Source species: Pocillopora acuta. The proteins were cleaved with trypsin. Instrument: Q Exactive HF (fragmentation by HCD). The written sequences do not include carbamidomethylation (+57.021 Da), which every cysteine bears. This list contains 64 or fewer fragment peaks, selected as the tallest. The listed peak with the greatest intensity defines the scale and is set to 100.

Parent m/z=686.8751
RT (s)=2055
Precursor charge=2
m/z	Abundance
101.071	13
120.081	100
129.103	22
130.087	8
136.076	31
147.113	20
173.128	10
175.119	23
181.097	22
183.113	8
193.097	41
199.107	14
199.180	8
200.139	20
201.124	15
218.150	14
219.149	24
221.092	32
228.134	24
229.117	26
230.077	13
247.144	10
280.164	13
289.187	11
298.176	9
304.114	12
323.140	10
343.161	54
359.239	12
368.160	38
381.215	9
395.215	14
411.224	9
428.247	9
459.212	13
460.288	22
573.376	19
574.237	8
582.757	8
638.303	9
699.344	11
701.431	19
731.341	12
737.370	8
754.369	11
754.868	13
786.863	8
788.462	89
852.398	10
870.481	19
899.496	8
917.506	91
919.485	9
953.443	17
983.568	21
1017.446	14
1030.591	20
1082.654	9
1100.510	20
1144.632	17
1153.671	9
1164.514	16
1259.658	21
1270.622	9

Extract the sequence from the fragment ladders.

With m/z 686.8751 and charge 2+, the precursor has a neutral mass of 1371.736 Da.

Here is the y series, read from the C-terminus and starting from water plus a proton (19.018):
y1 175.119: +156.101 = R
y3 359.239: +184.120 = a gap (could be A + L/I, in either order)
y4 460.288: +101.049 = T
y5 573.376: +113.088 = L/I
y6 701.431: +128.055 = Q
y7 788.462: +87.031 = S
y8 917.506: +129.044 = E
y9 1030.591: +113.085 = L/I
y10 1144.632: +114.041 = N
y11 1259.658: +115.026 = D
From the final y ion to the full peptide (MH+): 113.08 = L/I

With a proton (1.007) as the starting point, the b ladder from the N-terminus reads:
b2 229.117: +228.110 = a gap (could be D + L/I, or E + V, or M + P, in either order)
b3 343.161: +114.044 = N

That gives LDNLESQLT<gap 184.120>R; these steps do not settle the rest. L stands for leucine or isoleucine, which have the same mass.

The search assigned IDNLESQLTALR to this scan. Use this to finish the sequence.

AL accounts for the 184.120 gap (calc. 184.121).
Calculated mass 1371.736 Da; observed 1371.736 Da.

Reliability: very strong
Peaks accounted for: y8 at 917.506 | y7 at 788.462 | b3 at 343.161 | b2 at 229.117 | y1 at 175.119 | y4 at 460.288 | y11 at 1259.658 | y9 at 1030.591 | y5 at 573.376 | y6 at 701.431 | y10 at 1144.632 | a2 at 201.124 | imm(Q) at 101.071 | y3 at 359.239 | y8-H2O at 899.496
Likely co-fragmented peptide: GYFVQPTVFTDVQDHM(+15.99)R, charge 3, m/z 685.99; its peaks: b2 at 221.092 | b3 at 368.160 | y3 at 459.212 | y4 at 574.237 | y8 at 1017.446 | y9 at 1164.514